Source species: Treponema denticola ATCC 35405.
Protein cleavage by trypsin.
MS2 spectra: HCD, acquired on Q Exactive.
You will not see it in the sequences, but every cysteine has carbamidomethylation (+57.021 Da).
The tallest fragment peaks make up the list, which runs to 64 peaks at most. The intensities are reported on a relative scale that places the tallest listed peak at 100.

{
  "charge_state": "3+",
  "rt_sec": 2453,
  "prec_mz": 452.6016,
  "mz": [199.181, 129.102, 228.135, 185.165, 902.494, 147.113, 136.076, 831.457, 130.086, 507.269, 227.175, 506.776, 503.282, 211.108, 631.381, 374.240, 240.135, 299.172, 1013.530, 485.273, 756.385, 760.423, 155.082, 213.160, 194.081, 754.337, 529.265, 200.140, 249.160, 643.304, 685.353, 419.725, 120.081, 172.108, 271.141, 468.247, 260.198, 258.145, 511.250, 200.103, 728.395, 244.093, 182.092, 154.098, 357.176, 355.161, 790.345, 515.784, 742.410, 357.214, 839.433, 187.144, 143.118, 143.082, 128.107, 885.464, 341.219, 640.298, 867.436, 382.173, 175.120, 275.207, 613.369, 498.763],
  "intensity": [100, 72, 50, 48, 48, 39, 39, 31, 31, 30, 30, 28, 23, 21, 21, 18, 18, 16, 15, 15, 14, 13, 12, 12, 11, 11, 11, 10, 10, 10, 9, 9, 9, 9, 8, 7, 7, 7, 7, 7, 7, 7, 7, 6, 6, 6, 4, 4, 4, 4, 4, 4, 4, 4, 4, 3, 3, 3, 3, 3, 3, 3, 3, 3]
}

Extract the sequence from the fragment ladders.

From precursor m/z 452.6016 and charge 3+, the neutral mass comes to 1354.783 Da.

We read the y series from the C-terminus, starting from water plus a proton (19.018):
y1 147.113: +128.095 = K
y2 260.198: +113.085 = L/I
y3 374.240: +114.042 = N
y4 503.282: +129.042 = E
y5 631.381: +128.099 = K
y6 760.423: +129.042 = E
y7 831.457: +71.034 = A
y8 902.494: +71.037 = A
How far from the last y ion to MH+? 453.30 = residues not identified by this step

That gives [453.30]AAEKENLK; these steps do not settle the rest. L = Leu or Ile.

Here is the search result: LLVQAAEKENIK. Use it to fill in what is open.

The gap of 453.30 is LLVQ, calculated 453.295.
Whole peptide: calculated 1354.782 Da, measured 1354.783.

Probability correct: 0.99
Annotation: 129.102 -> y1-H2O, 130.086 -> y1-NH3, 143.082 -> internal AA, 147.113 -> y1, 172.108 -> internal QA-CO, 185.165 -> internal LV-CO, 199.181 -> a2, 200.103 -> internal QA, 200.140 -> internal VQ-CO, 213.160 -> internal LV, 227.175 -> b2, 228.135 -> internal VQ, 240.135 -> internal EK-H2O, 244.093 -> internal EN, 258.145 -> internal EK, 260.198 -> y2, 271.141 -> internal QAA, 299.172 -> internal VQA, 341.219 -> internal LVQ, 357.176 -> internal ENI, 357.214 -> y3-NH3, 374.240 -> y3, 485.273 -> y4-H2O, 503.282 -> y4, 506.776 -> y9-H2O^2, 507.269 -> y9-NH3^2, 515.784 -> y9^2, 613.369 -> y5-H2O, 631.381 -> y5, 742.410 -> y6-H2O, 760.423 -> y6, 831.457 -> y7, 885.464 -> y8-NH3, 902.494 -> y8, 1013.530 -> y9-NH3